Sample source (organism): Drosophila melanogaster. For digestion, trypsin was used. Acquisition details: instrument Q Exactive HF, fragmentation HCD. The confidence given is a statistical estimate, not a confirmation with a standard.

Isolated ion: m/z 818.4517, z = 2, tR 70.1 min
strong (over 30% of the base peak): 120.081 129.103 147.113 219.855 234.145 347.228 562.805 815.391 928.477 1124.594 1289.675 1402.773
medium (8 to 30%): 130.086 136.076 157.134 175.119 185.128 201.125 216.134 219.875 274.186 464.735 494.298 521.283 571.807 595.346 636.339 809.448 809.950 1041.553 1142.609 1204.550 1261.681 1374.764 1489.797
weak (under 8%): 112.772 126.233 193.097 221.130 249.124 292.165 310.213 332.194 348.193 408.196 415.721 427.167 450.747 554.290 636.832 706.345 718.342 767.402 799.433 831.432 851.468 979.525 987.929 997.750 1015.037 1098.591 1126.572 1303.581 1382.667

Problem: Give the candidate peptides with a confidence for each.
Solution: RIEEATDILTFLSK (99%)

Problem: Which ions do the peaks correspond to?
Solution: imm(F) at 120.08; y1-H2O at 129.10; y1-NH3 at 130.09; y1 at 147.11; internal LS at 201.13; y2-H2O at 216.13; internal TF-CO at 221.13; y2 at 234.15; internal TF at 249.12; y3 at 347.23; internal FLS at 348.19; b7^2 at 408.20; b8^2 at 464.74; y4 at 494.30; b9^2 at 521.28; b10-H2O^2 at 562.81; b10^2 at 571.81; y5 at 595.35; b11-H2O^2 at 636.34; b11-NH3^2 at 636.83; p-H2O^2 at 809.45; p-NH3^2 at 809.95; b7 at 815.39; b8 at 928.48; b9 at 1041.55; b10-H2O at 1124.59; b10 at 1142.61; a11 at 1261.68; b11 at 1289.68; a12 at 1374.76; b12 at 1402.77; b13 at 1489.80